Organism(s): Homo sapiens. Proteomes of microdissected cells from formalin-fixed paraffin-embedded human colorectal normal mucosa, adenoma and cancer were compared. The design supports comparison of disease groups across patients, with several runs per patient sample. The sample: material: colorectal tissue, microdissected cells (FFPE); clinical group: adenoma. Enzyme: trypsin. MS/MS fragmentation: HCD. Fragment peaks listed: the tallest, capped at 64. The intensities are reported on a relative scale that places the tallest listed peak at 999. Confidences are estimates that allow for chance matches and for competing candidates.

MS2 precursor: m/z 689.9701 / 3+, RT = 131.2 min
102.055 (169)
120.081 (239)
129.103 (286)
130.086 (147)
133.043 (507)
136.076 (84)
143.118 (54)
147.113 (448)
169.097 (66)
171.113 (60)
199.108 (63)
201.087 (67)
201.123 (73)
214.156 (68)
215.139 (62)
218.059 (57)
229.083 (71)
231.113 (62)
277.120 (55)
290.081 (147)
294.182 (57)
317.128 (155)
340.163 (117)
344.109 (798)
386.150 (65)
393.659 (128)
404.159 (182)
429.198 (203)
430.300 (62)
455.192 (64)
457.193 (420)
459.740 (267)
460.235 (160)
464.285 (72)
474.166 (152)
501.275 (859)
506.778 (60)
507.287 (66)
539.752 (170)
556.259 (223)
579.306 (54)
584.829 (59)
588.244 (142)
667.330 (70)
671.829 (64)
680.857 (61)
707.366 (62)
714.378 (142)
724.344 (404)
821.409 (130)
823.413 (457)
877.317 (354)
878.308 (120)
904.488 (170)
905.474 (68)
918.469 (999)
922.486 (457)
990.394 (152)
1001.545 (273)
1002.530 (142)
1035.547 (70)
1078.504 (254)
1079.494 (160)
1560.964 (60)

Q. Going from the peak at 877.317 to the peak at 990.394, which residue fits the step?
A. Measured gap 113.077 versus residue mass 113.084: a match to leucine or isoleucine (L/I).

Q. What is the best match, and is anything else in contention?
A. C(cam)GVSPSC(cam)ELC(cam)PNQDGIFK
Reliability: 0.99
Runners-up: none found

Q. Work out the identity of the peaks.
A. Imm-E 102.055; Imm-F 120.081; y1-H2O 129.103; y1-NH3 130.086; a1 133.043; y1 147.113; b2 218.059; y2 294.182; b3 317.128; int PNQ 340.163; b4-H2O 386.150; b4 404.159; int PNQD 455.192; y8++ 459.740; y4 464.285; int PSC(cam)E 474.166; y9++ 539.752; y5 579.306; b6 588.244; y6 707.366; y7 821.409; b8 877.317; y8 918.469; b9 990.394; y9 1078.504